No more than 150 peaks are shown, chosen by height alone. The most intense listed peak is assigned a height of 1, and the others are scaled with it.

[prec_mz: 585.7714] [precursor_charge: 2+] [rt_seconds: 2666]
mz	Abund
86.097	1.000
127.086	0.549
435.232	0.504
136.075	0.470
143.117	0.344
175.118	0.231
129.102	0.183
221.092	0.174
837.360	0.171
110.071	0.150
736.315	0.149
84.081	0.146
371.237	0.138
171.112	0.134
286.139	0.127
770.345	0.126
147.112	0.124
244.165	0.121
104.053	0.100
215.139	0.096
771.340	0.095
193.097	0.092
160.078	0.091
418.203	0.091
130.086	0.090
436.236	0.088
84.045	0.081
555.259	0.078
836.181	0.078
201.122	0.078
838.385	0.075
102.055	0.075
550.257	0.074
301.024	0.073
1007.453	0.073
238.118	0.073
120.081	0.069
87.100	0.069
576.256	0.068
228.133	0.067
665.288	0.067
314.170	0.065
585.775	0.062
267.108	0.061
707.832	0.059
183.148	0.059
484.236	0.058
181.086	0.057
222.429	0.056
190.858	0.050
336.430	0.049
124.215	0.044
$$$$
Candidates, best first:
1) YGLTADDPYR | 0.99
Mods: none
Elemental formula: C52H75N13O18
Error: -6.0 ppm
Share of listed intensity explained: 52%
Cleavages seen: 6 of 9
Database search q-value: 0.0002
Protein match: Putative pentaheme cytochrome c (NITMOv2_3598, A0A0K2GGB1)
Residues the ladder does not order: Y1-G2, T4-A5, P8-Y9
Fragment annotation:
- y1, 175.118
- y3, 435.232
- y4, 550.257
- y5, 665.288
- y7, 837.360
- b2, 221.092
- b7, 736.315
- y3-NH3, 418.203
- a2, 193.097
- precursor++, 585.775
- GL-CO internal, 143.117
- GL internal, 171.112
- LT internal, 215.139
- imm L/I, 86.097
- imm Y, 136.075
- imm L/I M+1, 87.100
- y3 M+1, 436.236

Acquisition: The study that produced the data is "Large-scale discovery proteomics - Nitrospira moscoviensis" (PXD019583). Sample: Nitrospira moscoviensis. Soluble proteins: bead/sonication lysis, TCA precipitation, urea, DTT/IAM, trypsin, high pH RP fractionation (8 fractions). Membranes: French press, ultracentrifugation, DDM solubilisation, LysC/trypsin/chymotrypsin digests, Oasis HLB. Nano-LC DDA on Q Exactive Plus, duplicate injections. Sample conditions: run type: fraction series; strain: M-1; genome: NZ_CP011801.1; material: cells; medium: NOB mineral salts medium with nitrite; setting: membrane bioreactor, steady state; extract: soluble protein fraction, high pH reversed-phase fractionated; fraction: high pH fraction 2. Cleaved with trypsin.